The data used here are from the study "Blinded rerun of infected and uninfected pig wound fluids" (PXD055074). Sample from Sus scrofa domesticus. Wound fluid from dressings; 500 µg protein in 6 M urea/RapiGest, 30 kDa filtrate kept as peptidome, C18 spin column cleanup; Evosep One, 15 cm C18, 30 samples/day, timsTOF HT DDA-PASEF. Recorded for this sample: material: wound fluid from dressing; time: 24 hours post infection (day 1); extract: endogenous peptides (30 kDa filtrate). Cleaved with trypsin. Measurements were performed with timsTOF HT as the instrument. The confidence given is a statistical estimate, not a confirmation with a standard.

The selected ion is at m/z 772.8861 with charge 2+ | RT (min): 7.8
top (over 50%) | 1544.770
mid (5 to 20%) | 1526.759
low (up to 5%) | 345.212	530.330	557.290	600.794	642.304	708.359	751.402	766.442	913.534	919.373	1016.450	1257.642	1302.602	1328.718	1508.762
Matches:
1. ESASGEAFHVGKTPK | very likely
PTMs: none
Bond coverage: 7 of 14
Measured neutral mass: 1543.758 Da
Cleavage: one end was not made by the enzyme
Stretches of unproven order: S4-A7, H9-V10, G11-K12, T13-K15
Assignments: y3 at 345.212, y5 at 530.330, b12++ at 600.794, b13-H2O++ at 642.304, y14++ at 708.359, y7 at 766.442, y8 at 913.534, y12 at 1257.642, y13 at 1328.718, prec at 1544.770